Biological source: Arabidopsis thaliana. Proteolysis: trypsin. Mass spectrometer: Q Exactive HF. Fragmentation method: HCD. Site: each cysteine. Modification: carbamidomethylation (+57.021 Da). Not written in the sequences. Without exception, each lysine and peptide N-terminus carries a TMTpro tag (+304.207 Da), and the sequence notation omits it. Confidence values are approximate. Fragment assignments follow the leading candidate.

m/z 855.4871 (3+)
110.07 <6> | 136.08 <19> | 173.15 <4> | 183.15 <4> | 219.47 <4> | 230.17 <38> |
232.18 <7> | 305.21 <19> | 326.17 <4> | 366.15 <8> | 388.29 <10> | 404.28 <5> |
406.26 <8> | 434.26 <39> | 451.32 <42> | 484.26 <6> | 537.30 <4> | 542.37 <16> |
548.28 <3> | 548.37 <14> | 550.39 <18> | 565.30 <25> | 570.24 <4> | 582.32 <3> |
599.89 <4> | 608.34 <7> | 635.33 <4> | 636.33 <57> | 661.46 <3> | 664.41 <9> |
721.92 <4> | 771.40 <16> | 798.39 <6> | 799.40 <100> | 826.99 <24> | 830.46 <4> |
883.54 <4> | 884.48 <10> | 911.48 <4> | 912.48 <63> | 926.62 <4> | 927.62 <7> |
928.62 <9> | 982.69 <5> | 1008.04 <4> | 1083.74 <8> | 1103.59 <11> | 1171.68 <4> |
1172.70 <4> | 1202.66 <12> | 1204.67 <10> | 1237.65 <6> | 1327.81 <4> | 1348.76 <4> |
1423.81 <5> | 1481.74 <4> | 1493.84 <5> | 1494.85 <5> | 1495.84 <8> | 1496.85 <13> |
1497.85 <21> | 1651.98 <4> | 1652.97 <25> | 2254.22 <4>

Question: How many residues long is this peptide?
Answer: 14 residues in total.

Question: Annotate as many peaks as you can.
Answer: 799.40 = b4, 912.48 = b5, 636.33 = b3, 451.32 = y1, 434.26 = b1, 1652.97 = y9, 565.30 = b2, 826.99 = y9^2+, 305.21 = intact tag, 136.08 = imm(Y), 550.39 = y2, 542.37 = y4^2+, 771.40 = a4, 884.48 = a5, 664.41 = y6^2+, 1083.74 = y4, 406.26 = a1, 366.15 = MAY internal, 608.34 = a3, 1237.65 = b8, 982.69 = y3, 326.17 = PLD internal, 599.89 = y5^2+, 721.92 = y7^2+, 570.24 = PLDED internal, 537.30 = a2, 1327.81 = y6, 883.54 = y10^2+, 1008.04 = b12^2+

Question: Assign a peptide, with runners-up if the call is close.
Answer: EMAYIPLDEDTKVK [99%]

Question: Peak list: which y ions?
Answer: y1, y2, y3, y4, y5, y6, y7, y9 and y10.